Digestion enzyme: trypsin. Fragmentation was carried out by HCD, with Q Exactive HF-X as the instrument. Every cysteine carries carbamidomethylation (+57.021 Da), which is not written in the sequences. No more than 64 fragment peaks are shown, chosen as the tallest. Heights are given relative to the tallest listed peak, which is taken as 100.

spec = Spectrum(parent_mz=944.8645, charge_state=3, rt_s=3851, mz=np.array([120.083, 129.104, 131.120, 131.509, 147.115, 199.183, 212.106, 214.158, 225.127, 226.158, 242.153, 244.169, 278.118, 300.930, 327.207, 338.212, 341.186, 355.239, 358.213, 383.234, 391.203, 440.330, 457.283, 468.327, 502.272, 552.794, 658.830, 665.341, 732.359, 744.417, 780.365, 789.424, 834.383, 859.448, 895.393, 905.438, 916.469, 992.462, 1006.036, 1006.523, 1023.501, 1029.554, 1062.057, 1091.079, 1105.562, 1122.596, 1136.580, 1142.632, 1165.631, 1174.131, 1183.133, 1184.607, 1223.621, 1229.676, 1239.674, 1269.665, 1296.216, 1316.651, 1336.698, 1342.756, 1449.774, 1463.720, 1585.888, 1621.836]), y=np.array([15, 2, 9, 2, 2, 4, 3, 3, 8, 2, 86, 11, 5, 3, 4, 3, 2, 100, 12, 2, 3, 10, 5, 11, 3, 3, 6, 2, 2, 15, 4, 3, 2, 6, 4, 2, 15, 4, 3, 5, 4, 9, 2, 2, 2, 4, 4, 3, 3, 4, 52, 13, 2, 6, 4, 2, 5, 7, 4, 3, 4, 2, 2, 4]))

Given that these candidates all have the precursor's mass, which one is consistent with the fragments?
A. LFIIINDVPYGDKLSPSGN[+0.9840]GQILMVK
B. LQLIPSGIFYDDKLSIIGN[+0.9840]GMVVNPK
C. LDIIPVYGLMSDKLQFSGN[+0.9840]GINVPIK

Option B: LQLIPSGIFYDDKLSIIGN[+0.9840]GMVVNPK. Matched b and y ions: 1 for A, 18 for B and 2 for C.

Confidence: very strong
Annotation: 355.239 -> b3; 242.153 -> b2; 1183.133 -> y22 2+; 120.083 -> immonium F; 744.417 -> y7; 916.469 -> y9; 358.213 -> y3; 244.169 -> y2; 468.327 -> b4; 440.330 -> a4; 1029.554 -> y10; 225.127 -> b2-NH3; 1229.676 -> y12; 859.448 -> y8; 457.283 -> y4; 1296.216 -> y24 2+; 1174.131 -> y22-H2O 2+; 1239.674 -> y23 2+; 1342.756 -> y13; 338.212 -> b3-NH3; 212.106 -> internal NP; 502.272 -> internal PSGIF; 1142.632 -> y11; 1006.036 -> y18 2+; 214.158 -> a2; 226.158 -> y2-H2O; 665.341 -> internal PSGIFY; 341.186 -> y3-NH3; 129.104 -> y1-H2O; 147.115 -> y1; 1585.888 -> y15; 1091.079 -> y20 2+